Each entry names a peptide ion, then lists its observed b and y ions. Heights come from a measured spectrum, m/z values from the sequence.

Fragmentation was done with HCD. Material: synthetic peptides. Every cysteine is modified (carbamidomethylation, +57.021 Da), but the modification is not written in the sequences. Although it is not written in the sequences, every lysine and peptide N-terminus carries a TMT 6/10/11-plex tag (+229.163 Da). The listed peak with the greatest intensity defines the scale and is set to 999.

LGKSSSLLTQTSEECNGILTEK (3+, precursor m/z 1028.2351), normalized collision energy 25
343.254 119 b1
376.276 711 y1
505.318 254 y2
566.361 186 b7^2
606.366 542 y3
622.903 305 b8^2
673.426 322 b9^2
719.450 999 y4
737.456 440 b10^2
787.980 457 b11^2
831.496 203 b12^2
832.534 237 y5
889.556 457 y6
896.017 593 b13^2
960.538 677 b14^2
1040.553 372 b15^2
1097.575 288 b16^2
1126.086 288 b17^2
1163.629 271 y8
1182.628 694 b18^2
1239.170 339 b19^2
1292.672 203 y9
1354.215 169 b21^2
1508.746 119 y11

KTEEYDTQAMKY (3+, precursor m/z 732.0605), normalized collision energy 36
182.081 20 y1
294.218 20 b1^2
344.742 40 b2^2
409.263 180 b3^2
473.784 290 b4^2
539.339 320 y2
555.316 100 b5^2
587.428 70 b1
612.829 999 b6^2
663.353 220 b7^2
670.380 360 y3
688.476 20 b2
727.382 370 b8^2
741.417 500 y4
762.901 230 b9^2
817.518 60 b3
828.421 50 b10^2
869.475 150 y5
946.561 120 b4
970.523 270 y6
1085.550 110 y7
1109.624 50 b5
1224.651 190 b6
1248.613 60 y8
1325.699 60 b7
1377.656 30 y9
1453.757 40 b8
1524.795 40 b9
1607.746 30 y11
1655.835 20 b10

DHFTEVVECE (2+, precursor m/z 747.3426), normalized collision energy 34
148.060 130 y1
308.091 400 y2
345.197 549 b1
430.211 999 b5^2
479.745 300 b6^2
482.256 390 b2
529.279 40 b7^2
629.324 210 b3
730.372 130 b4
859.415 569 b5
958.483 290 b6
1057.552 130 b7
1186.594 50 b8

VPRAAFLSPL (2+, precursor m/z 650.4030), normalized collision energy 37
132.102 20 y1
229.155 999 y2
316.187 130 y3
329.239 200 b1
362.737 30 b5^2
436.271 120 b6^2
492.813 120 b7^2
536.329 290 b8^2
576.339 20 y5
582.393 10 b3
584.856 50 b9^2
724.467 10 b5
871.535 60 b6
971.567 160 y9
984.619 60 b7
1071.651 150 b8